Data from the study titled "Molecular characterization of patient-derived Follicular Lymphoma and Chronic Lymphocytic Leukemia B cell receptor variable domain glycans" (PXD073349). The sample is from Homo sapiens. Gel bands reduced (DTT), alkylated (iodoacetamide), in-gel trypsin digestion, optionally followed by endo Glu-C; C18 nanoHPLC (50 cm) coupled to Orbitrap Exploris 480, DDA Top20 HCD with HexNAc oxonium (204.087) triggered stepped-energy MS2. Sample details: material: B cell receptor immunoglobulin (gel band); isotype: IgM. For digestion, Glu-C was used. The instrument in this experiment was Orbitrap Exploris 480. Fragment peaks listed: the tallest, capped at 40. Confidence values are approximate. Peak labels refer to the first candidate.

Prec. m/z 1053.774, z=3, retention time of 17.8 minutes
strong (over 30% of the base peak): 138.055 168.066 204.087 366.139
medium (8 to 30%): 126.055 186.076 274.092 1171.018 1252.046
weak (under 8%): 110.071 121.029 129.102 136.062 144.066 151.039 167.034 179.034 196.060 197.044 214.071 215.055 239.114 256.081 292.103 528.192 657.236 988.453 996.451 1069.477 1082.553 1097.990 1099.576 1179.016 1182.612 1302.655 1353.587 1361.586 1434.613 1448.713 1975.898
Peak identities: no ion series assigned
Best candidate: unknown
Precursor neutral mass: 3158.300 Da